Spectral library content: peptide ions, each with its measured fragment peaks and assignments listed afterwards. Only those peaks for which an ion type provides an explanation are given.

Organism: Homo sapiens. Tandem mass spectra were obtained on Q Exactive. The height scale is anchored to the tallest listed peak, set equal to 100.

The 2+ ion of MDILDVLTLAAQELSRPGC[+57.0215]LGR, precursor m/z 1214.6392
175.12 12 y1
232.14 4 y2
342.20 4 int. DIL
345.22 3 y3
360.16 13 b3
588.27 12 b5
642.31 6 y6-NH3
659.33 37 y6
687.33 13 b6
707.87 6 y13²⁺
798.41 4 y7-NH3
800.42 4 b7
806.41 3 y15-NH3²⁺
814.94 5 y15²⁺
815.43 6 y7
871.47 6 y16²⁺
883.46 7 b8-H2O
885.44 7 y8-NH3
901.48 6 b8
911.99 4 y17-H2O²⁺
921.00 100 y17²⁺
970.01 3 y18-NH3²⁺
978.52 4 y18²⁺
979.02 6 y18²⁺+i
996.54 5 b9-H2O
998.53 6 y9-NH3
1015.55 11 y9
1035.05 4 y19²⁺
1085.59 5 b10
1091.60 83 y20²⁺
1127.57 3 b21²⁺
1140.62 3 y21-NH3²⁺
1205.63 19 prec-H2O²⁺
1206.13 35 prec-NH3²⁺
1255.63 6 y11-NH3
1256.65 4 y11-NH3+i
1326.64 12 y12-NH3
1327.67 7 y12-NH3+i
1343.68 7 y12
1397.69 17 y13-NH3
1414.72 6 y13
1510.77 10 y14-NH3
1611.82 13 y15-NH3
1724.92 7 y16-NH3
1741.95 3 y16
1742.93 4 y16+i
1769.95 15 b16
1770.93 14 b16+i
How sure: 99%

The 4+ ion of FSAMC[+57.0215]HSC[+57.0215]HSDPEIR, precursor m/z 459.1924
133.04 11 imm C(cam)
175.12 26 y1
207.11 24 a2
235.11 10 b2
257.65 17 y4²⁺
288.20 43 y2
510.21 10 y12³⁺
514.30 100 y4
533.89 14 y13³⁺
550.75 6 y9²⁺
562.90 20 y14³⁺
610.27 8 y10-H2O²⁺
619.27 13 y10²⁺
629.33 8 y5
699.29 18 y11²⁺
716.36 14 y6
764.81 7 y12²⁺
765.31 8 y12²⁺+i
How sure: 99%